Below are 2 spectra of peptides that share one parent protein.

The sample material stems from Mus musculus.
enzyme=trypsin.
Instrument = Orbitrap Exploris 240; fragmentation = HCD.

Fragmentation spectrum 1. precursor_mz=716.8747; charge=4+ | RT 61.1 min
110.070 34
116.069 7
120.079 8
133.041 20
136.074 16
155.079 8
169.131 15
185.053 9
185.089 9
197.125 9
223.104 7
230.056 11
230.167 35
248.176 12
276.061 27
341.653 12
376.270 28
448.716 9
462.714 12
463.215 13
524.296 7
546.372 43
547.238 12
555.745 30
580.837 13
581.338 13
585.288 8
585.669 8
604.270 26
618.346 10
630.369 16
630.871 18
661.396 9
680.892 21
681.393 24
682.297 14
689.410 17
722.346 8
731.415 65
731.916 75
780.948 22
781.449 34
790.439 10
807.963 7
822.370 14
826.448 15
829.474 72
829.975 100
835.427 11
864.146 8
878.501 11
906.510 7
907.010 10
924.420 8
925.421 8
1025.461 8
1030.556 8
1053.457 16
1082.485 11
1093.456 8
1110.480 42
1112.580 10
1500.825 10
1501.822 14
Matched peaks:
ion	m/z
y(1) +K[TMT6plex]	376.27
y(3) +GL	546.37
y(4) +D	661.40
y(5) +E	790.44
y(7)++ +TR	524.30
y(8)++ +L	580.84
y(9)++ +V	630.37
y(10)++ +T	680.89
y(11)++ +T	731.42
y(12)++ +V	780.95
y(13)++ +P	829.47
y(14)+++ +P	585.67
y(15)++ +G	906.51
b(2) +C[Carbamidomethyl]D	276.06
b(5) +LHR	682.30
b(5)++	341.65
b(7) +LE	924.42
b(7)++	462.71
b(8) +E	1053.46
b(9) +G	1110.48
b(9)++	555.75
b(10)++ +P	604.27
y(7)-NH3	1030.56
b(9)-NH3	1093.46
a(1)	133.04
a(8)	1025.46
a(9)	1082.49
int GP	155.08
int PV-CO	169.13
int PV	197.13
Imm-H	110.07
intact tag	230.17
b(7)++ M+1	463.22
y(8)++ M+1	581.34
y(9)++ M+1	630.87
y(10)++ M+1	681.39
y(11)++ M+1	731.92
y(12)++ M+1	781.45
y(13)++ M+1	829.98
y(15)++ M+1	907.01
b(7) M+1	925.42
Candidate: C[Carbamidomethyl]DLHRLEEGPPVTTVLTREDGLK[TMT6plex] [confident]

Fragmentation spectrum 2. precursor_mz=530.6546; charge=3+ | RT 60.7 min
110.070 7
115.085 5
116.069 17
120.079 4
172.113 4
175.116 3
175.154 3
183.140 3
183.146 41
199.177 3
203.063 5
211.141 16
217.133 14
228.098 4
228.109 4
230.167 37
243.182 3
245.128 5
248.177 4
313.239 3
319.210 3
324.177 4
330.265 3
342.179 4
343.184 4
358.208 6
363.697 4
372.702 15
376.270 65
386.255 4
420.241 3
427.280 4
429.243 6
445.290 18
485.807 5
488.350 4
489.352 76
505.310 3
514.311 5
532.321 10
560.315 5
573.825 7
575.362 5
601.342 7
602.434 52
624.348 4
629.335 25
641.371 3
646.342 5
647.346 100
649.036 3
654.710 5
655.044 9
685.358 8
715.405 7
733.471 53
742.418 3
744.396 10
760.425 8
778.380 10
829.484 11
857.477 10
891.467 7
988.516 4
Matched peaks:
ion	m/z
y(1) +K[TMT6plex]	376.27
y(2) +L	489.35
y(3) +L	602.43
y(4) +M	733.47
b(2) +SK[TMT6plex]	445.29
b(3) +S	532.32
b(4) +D	647.35
b(4)++	324.18
b(5) +P	744.40
b(5)++	372.70
b(6) +I	857.48
b(6)++	429.24
b(7) +M	988.52
b(2)-H2O	427.28
b(3)-H2O	514.31
b(4)-H2O	629.34
b(5)-H2O++	363.70
b(6)-H2O++	420.24
a(6)	829.48
int PI-CO	183.15
int SD	203.06
int PI	211.14
int IM-CO	217.13
int IM	245.13
int PIM	342.18
int IML	358.21
int K[TMT6plex]SD	560.32
intact tag	230.17
Candidate: SK[TMT6plex]SDPIMLLK[TMT6plex] [confident]

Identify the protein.
Pyruvate dehydrogenase E1 component subunit alpha, somatic form, mitochondrial (Pdha1, P35486).

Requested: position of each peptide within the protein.
CDLHRLEEGPPVTTVLTREDGLK (41-63), SKSDPIMLLK (312-321).

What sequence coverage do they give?
Of the 390 residues in the protein, the peptides cover 33, or 8%.